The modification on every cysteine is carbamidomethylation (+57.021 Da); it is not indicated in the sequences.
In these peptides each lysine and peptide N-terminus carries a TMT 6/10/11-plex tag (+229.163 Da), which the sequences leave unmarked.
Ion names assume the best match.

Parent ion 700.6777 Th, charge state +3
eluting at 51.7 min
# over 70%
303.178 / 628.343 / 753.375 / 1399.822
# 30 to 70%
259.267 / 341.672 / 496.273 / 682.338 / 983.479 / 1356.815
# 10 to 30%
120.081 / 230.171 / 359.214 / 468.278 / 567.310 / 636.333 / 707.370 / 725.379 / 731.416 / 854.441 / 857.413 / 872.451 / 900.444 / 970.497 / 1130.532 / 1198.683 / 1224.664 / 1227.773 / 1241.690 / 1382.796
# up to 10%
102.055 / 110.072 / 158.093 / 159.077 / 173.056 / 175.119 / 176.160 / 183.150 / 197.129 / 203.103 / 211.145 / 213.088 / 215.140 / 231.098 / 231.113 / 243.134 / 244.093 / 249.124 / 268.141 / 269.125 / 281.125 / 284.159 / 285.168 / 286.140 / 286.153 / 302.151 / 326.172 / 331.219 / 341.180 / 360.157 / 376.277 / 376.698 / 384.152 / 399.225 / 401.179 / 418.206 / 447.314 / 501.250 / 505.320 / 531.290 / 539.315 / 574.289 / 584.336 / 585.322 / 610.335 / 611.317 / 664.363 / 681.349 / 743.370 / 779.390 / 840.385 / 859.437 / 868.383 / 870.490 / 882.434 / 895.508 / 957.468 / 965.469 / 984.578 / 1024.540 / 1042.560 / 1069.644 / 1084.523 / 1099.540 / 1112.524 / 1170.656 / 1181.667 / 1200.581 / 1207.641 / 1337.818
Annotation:
102.055	immonium E
110.072	immonium H
120.081	immonium F
158.093	y1-NH3
175.119	y1
183.150	int(PI-CO)
203.103	int(TE-CO)
211.145	int(PI)
213.088	int(DP)
215.140	int(EL-CO)
230.171	intact tag
231.098	int(TE)
231.113	int(FT-H2O)
243.134	int(EL)
244.093	int(DQ)
249.124	int(FT)
284.159	b3 2+
285.168	y2-H2O
286.153	y2-NH3
303.178	y2
326.172	int(DPI)
331.219	a1
341.672	b4 2+
359.214	b1
401.179	y3-NH3
418.206	y3
468.278	a2
496.273	b2
501.250	b7 2+
531.290	y4
539.315	a3
567.310	b3
610.335	y5-H2O
611.317	y5-NH3
628.343	y5
682.338	b4
725.379	a5
743.370	y6
753.375	b5
840.385	y7-NH3
857.413	y7
872.451	a6
882.434	b6-H2O
900.444	b6
970.497	y8
983.479	b7-H2O
1099.540	y9
1112.524	b8-H2O
1130.532	b8
1200.581	y10
Possible sequences:
1. EHAN(+0.98)AFTELNDPIDQR - 99%
Modified residues: deamidation on N4; Elemental formula: C87[13C]4H139N24[15N]O32; Error: -0.5 ppm; Bonds covered: 15 of 15; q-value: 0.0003; Species: Bacillus subtilis; Order taken from the database: none

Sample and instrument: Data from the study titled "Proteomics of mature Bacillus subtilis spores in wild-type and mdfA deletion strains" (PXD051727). The sample was sourced from Bacillus subtilis PY79. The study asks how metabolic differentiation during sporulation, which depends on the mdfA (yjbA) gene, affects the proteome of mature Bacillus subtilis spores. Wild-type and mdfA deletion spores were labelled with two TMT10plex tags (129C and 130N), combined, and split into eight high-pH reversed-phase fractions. Recorded for this sample: strain: PY79; material: mature spores; extract: high pH reversed-phase peptide fraction; fraction: 1. Protein digestion was performed with trypsin. The data come from Orbitrap Fusion.